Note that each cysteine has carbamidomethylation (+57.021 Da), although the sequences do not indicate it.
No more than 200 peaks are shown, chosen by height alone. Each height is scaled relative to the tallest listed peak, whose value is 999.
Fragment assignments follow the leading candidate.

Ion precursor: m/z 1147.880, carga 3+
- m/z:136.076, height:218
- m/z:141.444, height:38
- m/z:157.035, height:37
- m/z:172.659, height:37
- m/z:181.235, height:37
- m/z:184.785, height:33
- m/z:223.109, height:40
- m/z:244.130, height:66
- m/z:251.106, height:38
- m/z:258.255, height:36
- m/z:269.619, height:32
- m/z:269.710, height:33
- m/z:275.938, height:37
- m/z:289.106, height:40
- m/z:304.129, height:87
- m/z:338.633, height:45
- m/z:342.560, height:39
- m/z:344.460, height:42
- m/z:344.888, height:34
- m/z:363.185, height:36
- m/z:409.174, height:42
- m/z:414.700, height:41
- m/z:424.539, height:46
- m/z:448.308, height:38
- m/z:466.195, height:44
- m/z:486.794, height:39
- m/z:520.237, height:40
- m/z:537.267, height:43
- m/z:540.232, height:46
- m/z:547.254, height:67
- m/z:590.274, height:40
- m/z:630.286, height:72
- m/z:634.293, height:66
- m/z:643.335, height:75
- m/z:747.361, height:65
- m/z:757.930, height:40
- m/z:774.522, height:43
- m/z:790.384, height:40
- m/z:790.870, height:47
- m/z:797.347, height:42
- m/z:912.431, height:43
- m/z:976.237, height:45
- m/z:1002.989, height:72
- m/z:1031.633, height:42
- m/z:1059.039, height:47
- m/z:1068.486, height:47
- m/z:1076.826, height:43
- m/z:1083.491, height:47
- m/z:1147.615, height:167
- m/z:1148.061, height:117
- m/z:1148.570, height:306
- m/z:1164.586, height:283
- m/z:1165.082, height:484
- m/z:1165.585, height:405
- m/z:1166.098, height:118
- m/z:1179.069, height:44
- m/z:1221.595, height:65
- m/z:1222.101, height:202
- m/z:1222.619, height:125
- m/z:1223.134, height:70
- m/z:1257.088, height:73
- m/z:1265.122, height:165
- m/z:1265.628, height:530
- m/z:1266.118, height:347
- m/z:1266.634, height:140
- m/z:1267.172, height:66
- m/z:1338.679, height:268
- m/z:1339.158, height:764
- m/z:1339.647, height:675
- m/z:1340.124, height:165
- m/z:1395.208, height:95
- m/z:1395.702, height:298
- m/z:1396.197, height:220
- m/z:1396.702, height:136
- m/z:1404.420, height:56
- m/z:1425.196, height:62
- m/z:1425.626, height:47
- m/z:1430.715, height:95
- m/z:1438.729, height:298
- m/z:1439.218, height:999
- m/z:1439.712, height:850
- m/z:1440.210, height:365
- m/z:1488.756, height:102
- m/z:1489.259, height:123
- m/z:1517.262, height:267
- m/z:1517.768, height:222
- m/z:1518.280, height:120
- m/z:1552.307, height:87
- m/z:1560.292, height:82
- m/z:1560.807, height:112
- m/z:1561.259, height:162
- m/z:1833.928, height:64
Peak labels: 1002.989 -> y(15)++, 1165.082 -> y(18)++, 1222.101 -> y(19)++, 1265.628 -> y(20)++, 1339.158 -> y(21)++, 1395.702 -> y(22)++, 1439.218 -> y(23)++, 1488.756 -> y(24)++, 1517.262 -> y(25)++, 409.174 -> b(4), 466.195 -> b(5), 1257.088 -> y(20)-NH3++, 1430.715 -> y(23)-NH3++, 304.129 -> b(3)-H2O, 547.254 -> b(6)-H2O, 634.293 -> b(7)-H2O, 747.361 -> b(8)-H2O, 223.109 -> int SY-CO, 244.130 -> int SGV, 251.106 -> int SY, 136.076 -> imm. Y, 1165.585 -> y(18)++ 13C, 1396.197 -> y(22)++ 13C, 1396.702 -> y(22)++ 13C2, 1439.712 -> y(23)++ 13C, 1440.210 -> y(23)++ 13C2, 1489.259 -> y(24)++ 13C, 1517.768 -> y(25)++ 13C, 1518.280 -> y(25)++ 13C2
Hits:
1. ASYSGVSLFSNPVQYWEIQ[Deamidated]PSTFRCVYVR (confidence 0.75)
2. ASYSGVSLFSNPVQ[Deamidated]YWEIQPSTFRCVYVR (confidence 0.10)
3. ASYSGVSLFSN[Deamidated]PVQYWEIQPSTFRCVYVR (confidence 0.05)
Same sequence; the site is what is uncertain.
Protein's organism: Homo sapiens

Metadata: The origin of the sample is Homo sapiens. Peptides were produced with trypsin as the protease. Acquired with HCD fragmentation.